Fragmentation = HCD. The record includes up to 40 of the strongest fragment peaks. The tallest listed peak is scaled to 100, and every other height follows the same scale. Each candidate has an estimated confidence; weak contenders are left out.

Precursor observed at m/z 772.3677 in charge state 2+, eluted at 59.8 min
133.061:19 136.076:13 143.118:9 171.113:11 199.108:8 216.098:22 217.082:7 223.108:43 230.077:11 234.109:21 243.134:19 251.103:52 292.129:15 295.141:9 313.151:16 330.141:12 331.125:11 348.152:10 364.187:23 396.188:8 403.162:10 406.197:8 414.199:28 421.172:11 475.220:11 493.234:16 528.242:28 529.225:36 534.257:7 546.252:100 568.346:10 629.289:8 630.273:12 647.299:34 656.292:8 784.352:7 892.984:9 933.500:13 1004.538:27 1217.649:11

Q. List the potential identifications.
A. SYIEYQLTPTNTN [99%]

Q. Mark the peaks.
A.
y1 133.061
y2 234.109
y3 348.152
y5 546.252
y6 647.299
b2 251.103
b3 364.187
b4 493.234
b5 656.292
b6 784.352
y2-H2O 216.098
y2-NH3 217.082
y3-H2O 330.141
y3-NH3 331.125
y5-H2O 528.242
y5-NH3 529.225
y6-H2O 629.289
y6-NH3 630.273
b4-H2O 475.220
a2 223.108
internal TP-CO 171.113
internal TP 199.108
internal IE 243.134
internal YQ 292.129
internal PTN-H2O 295.141
internal PTN 313.151
internal EYQ-H2O 403.162
internal YIE 406.197
internal TPTN 414.199
internal EYQ 421.172
internal IEYQ 534.257
Imm-Y 136.076

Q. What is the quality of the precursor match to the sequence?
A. The error is +0.4 ppm, given a calculated m/z of 772.3674.

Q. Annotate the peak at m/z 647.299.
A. That peak, m/z 647.299, is y6: the last 6 residues (TPTNTN), charge 1+.

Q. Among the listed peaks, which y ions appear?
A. y1, y2, y3, y5 and y6.